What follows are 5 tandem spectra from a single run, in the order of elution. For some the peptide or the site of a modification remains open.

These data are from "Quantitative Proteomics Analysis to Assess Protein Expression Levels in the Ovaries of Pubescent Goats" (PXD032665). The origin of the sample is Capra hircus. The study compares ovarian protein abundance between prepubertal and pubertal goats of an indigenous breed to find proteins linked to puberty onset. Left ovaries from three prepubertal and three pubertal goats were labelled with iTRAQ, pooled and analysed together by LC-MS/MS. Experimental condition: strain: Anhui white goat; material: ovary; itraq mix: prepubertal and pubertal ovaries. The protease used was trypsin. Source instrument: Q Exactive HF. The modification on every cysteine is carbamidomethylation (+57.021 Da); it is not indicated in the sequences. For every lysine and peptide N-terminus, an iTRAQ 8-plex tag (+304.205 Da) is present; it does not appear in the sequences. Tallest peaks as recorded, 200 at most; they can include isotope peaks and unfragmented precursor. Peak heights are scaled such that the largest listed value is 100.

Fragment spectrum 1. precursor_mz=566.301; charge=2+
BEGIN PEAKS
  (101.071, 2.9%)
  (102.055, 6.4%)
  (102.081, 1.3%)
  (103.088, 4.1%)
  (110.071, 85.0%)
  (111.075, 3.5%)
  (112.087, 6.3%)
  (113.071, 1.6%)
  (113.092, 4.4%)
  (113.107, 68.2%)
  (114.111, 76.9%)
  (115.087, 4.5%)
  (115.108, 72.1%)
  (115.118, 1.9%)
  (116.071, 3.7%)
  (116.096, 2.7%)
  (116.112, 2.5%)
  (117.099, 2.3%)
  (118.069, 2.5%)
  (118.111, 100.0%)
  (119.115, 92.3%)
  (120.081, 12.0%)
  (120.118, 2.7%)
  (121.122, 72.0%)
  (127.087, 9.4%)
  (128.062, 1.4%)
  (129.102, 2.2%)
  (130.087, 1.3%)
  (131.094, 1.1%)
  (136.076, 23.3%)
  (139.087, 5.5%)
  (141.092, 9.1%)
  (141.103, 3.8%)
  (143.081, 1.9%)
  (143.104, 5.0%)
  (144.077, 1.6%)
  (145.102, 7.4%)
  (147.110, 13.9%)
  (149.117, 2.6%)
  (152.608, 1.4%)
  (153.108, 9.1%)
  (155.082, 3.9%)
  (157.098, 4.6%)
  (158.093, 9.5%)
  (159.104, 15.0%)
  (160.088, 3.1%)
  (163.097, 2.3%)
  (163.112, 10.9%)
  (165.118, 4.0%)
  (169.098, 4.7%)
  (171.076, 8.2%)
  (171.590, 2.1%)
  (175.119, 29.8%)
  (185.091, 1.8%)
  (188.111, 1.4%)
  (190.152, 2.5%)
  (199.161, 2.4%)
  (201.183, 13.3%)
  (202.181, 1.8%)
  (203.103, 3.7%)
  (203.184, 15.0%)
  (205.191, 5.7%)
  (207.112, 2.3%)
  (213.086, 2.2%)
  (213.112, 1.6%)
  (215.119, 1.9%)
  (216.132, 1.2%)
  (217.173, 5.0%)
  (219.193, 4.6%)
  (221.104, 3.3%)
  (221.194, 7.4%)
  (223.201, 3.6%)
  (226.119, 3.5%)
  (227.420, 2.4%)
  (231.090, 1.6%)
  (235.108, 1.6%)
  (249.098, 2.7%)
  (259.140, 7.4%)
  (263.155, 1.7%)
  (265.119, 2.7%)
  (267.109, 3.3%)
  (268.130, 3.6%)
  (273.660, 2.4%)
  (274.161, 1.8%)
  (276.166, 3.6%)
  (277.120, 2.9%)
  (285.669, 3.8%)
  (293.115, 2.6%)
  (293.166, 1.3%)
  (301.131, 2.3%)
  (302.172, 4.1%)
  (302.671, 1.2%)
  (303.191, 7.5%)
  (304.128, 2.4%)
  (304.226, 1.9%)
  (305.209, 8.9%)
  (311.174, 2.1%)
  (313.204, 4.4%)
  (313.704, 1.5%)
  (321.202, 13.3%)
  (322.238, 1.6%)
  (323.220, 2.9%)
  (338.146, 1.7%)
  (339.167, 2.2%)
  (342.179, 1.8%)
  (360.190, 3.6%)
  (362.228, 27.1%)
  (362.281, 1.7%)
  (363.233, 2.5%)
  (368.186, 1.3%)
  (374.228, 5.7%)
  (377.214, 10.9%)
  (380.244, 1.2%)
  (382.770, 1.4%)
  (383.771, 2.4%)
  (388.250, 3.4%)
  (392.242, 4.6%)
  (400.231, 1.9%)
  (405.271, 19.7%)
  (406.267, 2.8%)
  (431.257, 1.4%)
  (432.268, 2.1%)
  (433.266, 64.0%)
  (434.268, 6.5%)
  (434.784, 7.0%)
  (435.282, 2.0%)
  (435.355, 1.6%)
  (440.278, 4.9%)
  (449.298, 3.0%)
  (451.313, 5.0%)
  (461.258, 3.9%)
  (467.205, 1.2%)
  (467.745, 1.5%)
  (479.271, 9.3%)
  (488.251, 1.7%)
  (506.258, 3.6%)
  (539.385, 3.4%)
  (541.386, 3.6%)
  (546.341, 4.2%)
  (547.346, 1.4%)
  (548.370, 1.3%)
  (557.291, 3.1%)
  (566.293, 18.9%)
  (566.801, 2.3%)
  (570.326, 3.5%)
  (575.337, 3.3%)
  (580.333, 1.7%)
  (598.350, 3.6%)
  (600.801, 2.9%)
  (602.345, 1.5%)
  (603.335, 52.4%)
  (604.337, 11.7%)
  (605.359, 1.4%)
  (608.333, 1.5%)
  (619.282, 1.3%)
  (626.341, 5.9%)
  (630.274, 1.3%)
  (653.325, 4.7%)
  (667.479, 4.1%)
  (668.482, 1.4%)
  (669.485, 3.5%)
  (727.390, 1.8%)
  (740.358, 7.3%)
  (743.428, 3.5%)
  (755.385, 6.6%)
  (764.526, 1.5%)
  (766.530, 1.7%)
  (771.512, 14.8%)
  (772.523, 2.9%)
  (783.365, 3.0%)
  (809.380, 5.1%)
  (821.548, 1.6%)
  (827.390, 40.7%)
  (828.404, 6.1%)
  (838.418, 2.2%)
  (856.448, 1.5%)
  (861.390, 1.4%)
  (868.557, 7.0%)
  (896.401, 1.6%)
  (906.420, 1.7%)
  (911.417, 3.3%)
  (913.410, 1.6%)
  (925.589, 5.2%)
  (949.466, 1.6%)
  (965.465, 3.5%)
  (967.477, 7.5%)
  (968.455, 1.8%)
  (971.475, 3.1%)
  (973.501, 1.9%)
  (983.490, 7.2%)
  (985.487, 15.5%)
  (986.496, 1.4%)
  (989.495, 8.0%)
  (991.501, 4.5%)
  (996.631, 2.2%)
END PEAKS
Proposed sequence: SSFETTR, probability 90%
Source protein: Multimerin-1 (MMRN1, A0A452FPQ0)
Annotation: reporter 118.111, reporter 119.115, reporter 114.111, reporter 115.108, reporter 121.122, reporter 113.107, y1 175.119, y3 377.214, y1-NH3 158.093, b2 479.271, y2-NH3 259.140, y6 740.358, b4 755.385, immonium E 102.055, immonium R-NH3 112.087, b3 626.341, y5 653.325, b1 392.242, b2-H2O 461.258, y4 506.258, a3 598.350, y2 276.166, y3-NH3 360.190, parent-H2O++ 557.291, reporter 120.118, reporter 116.112, b5-H2O 838.418, reporter 115.118, a4 727.390, y4-H2O 488.251, b3-H2O 608.333, b5 856.448

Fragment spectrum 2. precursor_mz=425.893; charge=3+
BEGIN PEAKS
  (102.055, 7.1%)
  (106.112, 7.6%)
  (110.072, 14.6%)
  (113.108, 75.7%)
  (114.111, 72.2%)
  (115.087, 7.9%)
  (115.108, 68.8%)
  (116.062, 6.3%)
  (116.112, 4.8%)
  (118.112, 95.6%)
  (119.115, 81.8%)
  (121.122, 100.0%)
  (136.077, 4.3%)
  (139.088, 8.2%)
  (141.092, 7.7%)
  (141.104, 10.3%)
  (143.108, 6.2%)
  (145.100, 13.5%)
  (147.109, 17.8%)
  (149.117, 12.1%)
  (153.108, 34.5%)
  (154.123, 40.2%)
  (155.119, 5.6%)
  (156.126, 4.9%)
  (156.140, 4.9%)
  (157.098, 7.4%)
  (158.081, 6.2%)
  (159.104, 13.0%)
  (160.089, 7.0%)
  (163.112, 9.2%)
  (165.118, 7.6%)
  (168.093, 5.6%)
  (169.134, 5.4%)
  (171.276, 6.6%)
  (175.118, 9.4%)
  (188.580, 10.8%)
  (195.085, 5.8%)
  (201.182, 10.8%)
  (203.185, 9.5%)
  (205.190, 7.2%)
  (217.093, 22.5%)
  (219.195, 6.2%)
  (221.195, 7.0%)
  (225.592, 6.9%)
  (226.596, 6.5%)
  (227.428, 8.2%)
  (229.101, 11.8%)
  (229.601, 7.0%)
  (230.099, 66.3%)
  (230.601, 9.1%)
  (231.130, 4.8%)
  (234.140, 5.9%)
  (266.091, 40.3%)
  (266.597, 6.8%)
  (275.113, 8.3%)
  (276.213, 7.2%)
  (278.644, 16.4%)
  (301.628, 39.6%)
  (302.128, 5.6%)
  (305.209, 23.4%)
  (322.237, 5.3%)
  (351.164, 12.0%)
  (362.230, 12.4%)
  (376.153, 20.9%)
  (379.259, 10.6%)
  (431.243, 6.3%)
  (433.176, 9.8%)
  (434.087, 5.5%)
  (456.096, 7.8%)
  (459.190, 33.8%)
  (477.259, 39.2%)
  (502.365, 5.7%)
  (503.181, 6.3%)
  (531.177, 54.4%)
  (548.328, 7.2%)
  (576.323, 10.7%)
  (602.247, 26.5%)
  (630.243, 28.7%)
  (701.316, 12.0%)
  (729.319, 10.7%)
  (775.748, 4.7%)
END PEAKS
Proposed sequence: unknown

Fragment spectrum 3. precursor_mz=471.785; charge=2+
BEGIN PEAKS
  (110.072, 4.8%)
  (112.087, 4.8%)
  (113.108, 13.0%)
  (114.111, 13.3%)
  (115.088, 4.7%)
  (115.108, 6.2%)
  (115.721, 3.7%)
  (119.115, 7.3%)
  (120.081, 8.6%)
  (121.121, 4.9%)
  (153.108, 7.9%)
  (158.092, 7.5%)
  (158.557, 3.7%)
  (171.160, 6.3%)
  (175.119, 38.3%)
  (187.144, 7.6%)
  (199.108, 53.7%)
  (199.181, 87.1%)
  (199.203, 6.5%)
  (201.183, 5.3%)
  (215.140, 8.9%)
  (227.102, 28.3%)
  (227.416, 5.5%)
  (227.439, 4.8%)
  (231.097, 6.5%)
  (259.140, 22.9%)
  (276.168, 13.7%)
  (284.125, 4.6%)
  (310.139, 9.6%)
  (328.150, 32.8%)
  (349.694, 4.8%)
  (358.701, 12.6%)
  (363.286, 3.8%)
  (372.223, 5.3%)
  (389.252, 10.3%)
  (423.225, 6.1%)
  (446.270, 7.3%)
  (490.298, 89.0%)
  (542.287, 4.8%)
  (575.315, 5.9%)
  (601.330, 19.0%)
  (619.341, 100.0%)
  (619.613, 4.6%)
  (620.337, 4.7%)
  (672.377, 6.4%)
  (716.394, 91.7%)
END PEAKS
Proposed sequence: no reliable match

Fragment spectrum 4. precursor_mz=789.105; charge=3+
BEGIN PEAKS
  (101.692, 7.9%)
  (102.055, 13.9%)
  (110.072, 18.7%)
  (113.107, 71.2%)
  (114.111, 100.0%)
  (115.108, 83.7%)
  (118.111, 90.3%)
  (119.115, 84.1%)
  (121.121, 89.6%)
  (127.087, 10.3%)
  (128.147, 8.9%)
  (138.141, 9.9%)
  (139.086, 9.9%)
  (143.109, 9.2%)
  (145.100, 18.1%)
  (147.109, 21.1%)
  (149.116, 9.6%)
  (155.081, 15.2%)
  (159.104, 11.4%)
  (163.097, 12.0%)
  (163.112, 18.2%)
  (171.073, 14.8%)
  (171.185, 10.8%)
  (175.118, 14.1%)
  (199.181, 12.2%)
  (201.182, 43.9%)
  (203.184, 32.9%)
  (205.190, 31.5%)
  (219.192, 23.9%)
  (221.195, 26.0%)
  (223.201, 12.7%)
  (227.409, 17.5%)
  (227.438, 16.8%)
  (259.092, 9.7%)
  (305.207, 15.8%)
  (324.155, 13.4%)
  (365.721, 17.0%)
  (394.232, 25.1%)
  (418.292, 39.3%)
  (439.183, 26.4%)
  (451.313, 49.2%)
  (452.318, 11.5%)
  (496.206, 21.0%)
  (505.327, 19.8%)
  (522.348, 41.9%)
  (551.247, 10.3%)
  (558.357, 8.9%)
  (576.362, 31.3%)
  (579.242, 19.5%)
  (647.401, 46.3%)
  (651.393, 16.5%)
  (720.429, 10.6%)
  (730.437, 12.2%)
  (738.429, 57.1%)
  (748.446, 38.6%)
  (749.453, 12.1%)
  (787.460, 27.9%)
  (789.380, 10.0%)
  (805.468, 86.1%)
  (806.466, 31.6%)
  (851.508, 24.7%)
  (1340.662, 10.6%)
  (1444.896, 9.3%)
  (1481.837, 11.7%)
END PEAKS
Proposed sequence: LSAATGPPEDGTLLSEAK, probability 99%
Annotation: reporter 114.111, reporter 118.111, reporter 121.121, b6 805.468, reporter 119.115, reporter 115.108, reporter 113.107, y4 738.429, y1 451.313, b4 647.401, y2 522.348, b1 418.292, b5 748.446, b6 isotope 806.466, b3 576.362, b6-H2O 787.460, PPED internal 439.183, y5 851.508, b2 505.327, y3 651.393, GP internal 155.081, immonium E 102.055, PPE internal 324.155, b5-H2O 730.437, b5 isotope 749.453, y1 isotope 452.318, GP-CO internal 127.087, b3-H2O 558.357

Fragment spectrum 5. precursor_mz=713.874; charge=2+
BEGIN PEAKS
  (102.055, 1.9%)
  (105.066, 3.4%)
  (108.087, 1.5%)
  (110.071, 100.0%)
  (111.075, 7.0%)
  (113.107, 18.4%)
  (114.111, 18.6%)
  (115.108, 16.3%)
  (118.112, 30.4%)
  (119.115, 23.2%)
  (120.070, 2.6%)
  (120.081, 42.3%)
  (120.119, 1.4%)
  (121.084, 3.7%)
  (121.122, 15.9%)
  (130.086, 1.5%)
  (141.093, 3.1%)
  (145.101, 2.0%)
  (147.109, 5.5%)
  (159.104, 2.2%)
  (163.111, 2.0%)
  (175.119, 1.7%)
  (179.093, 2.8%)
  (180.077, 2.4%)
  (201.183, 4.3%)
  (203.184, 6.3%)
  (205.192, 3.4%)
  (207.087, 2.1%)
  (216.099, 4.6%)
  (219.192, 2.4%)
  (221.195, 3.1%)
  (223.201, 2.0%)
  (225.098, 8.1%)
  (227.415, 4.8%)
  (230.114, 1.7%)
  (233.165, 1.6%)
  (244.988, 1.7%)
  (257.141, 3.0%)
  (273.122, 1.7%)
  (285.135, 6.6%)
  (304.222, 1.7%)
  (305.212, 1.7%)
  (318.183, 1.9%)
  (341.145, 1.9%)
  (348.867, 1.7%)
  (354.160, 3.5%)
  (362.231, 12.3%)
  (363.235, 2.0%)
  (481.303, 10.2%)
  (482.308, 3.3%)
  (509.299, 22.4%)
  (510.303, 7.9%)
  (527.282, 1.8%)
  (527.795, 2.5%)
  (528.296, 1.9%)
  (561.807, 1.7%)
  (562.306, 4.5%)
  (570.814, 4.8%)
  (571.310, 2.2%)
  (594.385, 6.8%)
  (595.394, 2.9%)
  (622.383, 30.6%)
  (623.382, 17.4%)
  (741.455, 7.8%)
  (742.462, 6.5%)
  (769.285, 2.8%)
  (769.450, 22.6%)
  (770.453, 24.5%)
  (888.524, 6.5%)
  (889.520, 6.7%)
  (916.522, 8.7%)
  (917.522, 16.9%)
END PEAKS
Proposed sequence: unassigned